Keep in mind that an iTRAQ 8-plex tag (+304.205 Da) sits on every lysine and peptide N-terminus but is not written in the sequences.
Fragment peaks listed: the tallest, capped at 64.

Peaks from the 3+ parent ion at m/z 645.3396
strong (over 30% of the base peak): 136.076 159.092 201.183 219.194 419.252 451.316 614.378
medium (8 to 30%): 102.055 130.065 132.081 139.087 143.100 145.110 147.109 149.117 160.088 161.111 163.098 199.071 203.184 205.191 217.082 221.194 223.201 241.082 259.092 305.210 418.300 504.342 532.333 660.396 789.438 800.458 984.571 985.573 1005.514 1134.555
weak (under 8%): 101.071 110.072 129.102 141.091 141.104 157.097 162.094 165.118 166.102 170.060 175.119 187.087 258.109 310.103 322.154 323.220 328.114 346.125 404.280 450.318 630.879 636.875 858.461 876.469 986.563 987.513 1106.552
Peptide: NIQESEEWYK
Assignment confidence: high
Modifications: only the fixed ones | Theoretical neutral mass: 1933.0043 Da | Share of listed intensity explained: 57% | Bonds covered: 9 of 9 | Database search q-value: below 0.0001 | From protein: Vimentin like (A0A3Q1F4H9) | Protein's organism: Acanthochromis polyacanthus | Precursor neutral mass: 1932.997 Da
Annotated peaks:
immonium Q 101.071
immonium E 102.055
immonium Y 136.076
immonium W 159.092
internal ES-H2O 199.071
internal ES 217.082
internal EE-H2O 241.082
internal QE 258.109
internal EE 259.092
whole tag 305.210
internal ESE-H2O 328.114
internal ESE 346.125
b1 419.252
y1 451.316
a2 504.342
b2 532.333
y2 614.378
b3 660.396
b4 789.438
y3 800.458
b5-H2O 858.461
b5 876.469
b6 1005.514
a7 1106.552
b7 1134.555

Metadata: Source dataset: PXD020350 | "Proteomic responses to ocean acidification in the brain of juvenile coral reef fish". Sample source (organism): Acanthochromis polyacanthus. Proteins were digested with trypsin. Acquisition was done on Q Exactive HF.